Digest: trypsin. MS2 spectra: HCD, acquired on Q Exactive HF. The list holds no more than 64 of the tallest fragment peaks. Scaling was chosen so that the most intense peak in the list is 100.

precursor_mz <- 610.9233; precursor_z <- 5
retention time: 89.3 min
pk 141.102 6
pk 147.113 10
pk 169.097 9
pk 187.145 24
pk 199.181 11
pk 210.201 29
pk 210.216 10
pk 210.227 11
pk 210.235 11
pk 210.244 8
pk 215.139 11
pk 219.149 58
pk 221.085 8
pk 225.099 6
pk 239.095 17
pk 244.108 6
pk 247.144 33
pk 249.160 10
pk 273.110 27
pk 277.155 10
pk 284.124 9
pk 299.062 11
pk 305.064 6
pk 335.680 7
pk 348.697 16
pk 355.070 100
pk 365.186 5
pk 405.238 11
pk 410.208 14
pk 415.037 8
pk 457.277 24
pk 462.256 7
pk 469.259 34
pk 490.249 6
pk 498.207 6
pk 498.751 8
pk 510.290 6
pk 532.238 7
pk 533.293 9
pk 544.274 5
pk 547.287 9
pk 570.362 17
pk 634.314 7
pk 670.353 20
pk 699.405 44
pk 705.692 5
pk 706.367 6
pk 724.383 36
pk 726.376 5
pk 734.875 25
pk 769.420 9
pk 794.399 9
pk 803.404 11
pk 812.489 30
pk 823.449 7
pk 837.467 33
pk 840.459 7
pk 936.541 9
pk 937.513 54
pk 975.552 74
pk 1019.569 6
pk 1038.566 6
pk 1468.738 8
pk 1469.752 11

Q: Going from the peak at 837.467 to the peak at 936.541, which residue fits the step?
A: It works out to 99.074, which fits valine (V) (residue mass 99.068).

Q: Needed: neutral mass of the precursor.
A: From (m/z − 1.00728) × 5 we get 3049.580 Da.

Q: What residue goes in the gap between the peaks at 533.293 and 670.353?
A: The residue matching the gap of 137.060 is histidine (H), residue mass 137.059.

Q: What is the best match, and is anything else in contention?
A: LLSHC[Carbamidomethyl]LLVTLASHHPADFTPAVHASLDK
ID confidence: 0.99

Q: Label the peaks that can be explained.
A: 147.113 [y1], 199.181 [a2], 284.124 [internal PAD], 335.680 [y6++], 462.256 [y4], 469.259 [y9++], 490.249 [y14+++], 510.290 [b9-H2O++], 532.238 [internal PADFT], 533.293 [y5], 634.314 [y18+++], 670.353 [y6], 705.692 [y20+++], 706.367 [b6-H2O], 724.383 [b6], 734.875 [y14++], 769.420 [y7], 794.399 [y15-H2O++], 803.404 [y15++], 837.467 [b7], 840.459 [y8], 936.541 [b8], 937.513 [y9], 1019.569 [b9-H2O], 1038.566 [y10], 1468.738 [y14], 1469.752 [y14 13C]
Further peaks fit a co-eluting peptide: FVYLELPAAAK (2+, m/z 611.35): 247.144 [b2], 410.208 [b3], 457.277 [y5], 570.362 [y6], 699.405 [y7], 812.489 [y8], 975.552 [y9]